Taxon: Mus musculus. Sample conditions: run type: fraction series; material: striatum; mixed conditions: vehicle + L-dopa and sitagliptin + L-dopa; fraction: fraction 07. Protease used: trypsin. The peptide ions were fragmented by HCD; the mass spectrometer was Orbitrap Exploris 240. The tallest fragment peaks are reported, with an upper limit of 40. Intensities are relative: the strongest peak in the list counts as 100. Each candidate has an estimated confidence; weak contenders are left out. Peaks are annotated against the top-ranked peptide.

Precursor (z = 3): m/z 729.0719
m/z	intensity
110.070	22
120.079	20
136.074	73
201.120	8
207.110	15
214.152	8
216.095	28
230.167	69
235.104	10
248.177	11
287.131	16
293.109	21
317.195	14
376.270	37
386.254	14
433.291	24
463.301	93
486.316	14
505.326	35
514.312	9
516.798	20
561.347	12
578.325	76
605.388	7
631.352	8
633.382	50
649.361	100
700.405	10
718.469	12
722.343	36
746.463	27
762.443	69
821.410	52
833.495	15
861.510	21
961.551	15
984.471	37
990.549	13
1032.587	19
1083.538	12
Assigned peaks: {"y1": 376.270, "y2": 463.301, "y3": 578.325, "y4": 649.361, "y5": 762.443, "y6": 861.510, "y7": 990.549, "b2": 505.326, "b3": 633.382, "b3++": 317.195, "b4": 746.463, "b5": 833.495, "b6": 961.551, "b7": 1032.587, "b7++": 516.798, "y4-H2O": 631.352, "a3": 605.388, "a4": 718.469, "int(IS)": 201.120, "int(AY-CO)": 207.110, "int(SQ)": 216.095, "int(AY)": 235.104, "int(SQA)": 287.131, "int(YE)": 293.109, "int(K[TMT6plex]Q)": 486.316, "imm F": 120.079, "imm Y": 136.074, "tag ion": 230.167}
Match: FK[TMT6plex]QISQAYEVLADSK[TMT6plex]
Confidence: very high, 99%
PTMs: a TMT 6/10/11-plex tag on K2 and a TMT 6/10/11-plex tag on K15
Chemical formula: C94[13C]8H163N21[15N]2O29
Monoisotopic mass: 2184.2196 Da
Mass error: -11.8 ppm
Matched intensity: 78%
Bond coverage: 13 of 14
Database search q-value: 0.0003
From protein: DnaJ homolog subfamily A member 1 (Dnaja1, P63037)
Residues the ladder does not order: F1-K2